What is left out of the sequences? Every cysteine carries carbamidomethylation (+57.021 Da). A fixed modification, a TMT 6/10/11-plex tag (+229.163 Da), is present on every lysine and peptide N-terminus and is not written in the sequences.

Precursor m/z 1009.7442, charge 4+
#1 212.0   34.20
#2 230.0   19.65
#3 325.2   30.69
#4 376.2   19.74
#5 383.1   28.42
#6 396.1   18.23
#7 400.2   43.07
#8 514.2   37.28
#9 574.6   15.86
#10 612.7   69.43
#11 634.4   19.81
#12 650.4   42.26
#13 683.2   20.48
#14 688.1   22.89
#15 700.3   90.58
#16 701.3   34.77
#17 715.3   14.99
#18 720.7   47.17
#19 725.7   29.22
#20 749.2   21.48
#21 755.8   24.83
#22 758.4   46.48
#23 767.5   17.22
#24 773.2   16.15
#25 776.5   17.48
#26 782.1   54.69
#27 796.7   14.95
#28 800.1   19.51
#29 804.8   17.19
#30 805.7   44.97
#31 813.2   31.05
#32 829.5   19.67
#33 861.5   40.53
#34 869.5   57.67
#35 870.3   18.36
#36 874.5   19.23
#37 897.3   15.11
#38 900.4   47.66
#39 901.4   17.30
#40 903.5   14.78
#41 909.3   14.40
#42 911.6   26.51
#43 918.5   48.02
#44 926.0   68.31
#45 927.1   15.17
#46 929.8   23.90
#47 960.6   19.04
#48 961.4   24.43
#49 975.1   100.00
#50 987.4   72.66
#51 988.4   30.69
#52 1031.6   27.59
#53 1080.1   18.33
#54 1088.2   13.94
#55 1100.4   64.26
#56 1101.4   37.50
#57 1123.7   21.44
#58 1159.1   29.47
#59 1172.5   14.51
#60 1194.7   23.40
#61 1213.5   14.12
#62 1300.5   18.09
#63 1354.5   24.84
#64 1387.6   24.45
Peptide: GERPRS(+79.97)EEDNELNLPNLAAAYSSILSSLGENPQR (0.99)
Mods: phosphorylation on S6 | Molecular formula: C164[13C]4H273N49[15N]O63P | Theoretical neutral mass: 4034.9538 Da | Precursor error: -1.5 ppm | Intensity explained: 65% | Backbone bonds with an ion: 18 of 33 | Protein match: GTP cyclohydrolase 1 (GCH1, P30793) | Protein positions: 55-88 | Order taken from the database: G1-E11, P15-L17, G29-E30, P32-R34
Fragment matches:
400.2 → y(3)+
514.2 → y(4)+
700.3 → y(6)+
813.2 → y(7)+
900.4 → y(8)+
987.4 → y(9)+
1100.4 → y(10)+
1213.5 → y(11)+
1300.5 → y(12)+
1387.6 → y(13)+
804.8 → b(11)++
861.5 → b(12)++
918.5 → b(13)++
975.1 → b(14)++
758.4 → b(17)+++
1172.5 → b(18)++
782.1 → b(18)+++
805.7 → b(19)+++
829.5 → b(20)+++
383.1 → y(3)-NH3+
634.4 → b(9)-H3PO4++
755.8 → b(11)-H3PO4++
869.5 → b(13)-H3PO4++
926.0 → b(14)-H3PO4++
1031.6 → b(16)-H3PO4++
1088.2 → b(17)-H3PO4++
1123.7 → b(18)-H3PO4++
1159.1 → b(19)-H3PO4++
1194.7 → b(20)-H3PO4++
683.2 → y(6)-NH3+ or b(9)++
701.3 → y(6)+ iso1
901.4 → y(8)+ iso1
988.4 → y(9)+ iso1
1101.4 → y(10)+ iso1

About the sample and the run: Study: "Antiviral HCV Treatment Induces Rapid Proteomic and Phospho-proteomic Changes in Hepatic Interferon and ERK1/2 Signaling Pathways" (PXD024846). Sample origin: Homo sapiens. Conditions of this sample: material: liver biopsy; clinical group: chronic hepatitis C virus infection; treatment: before and after direct-acting antiviral therapy mixed in TMT plex. The mass spectrometer used for acquisition was Orbitrap Fusion. The fragment scans are low resolution (about ±0.5 m/z).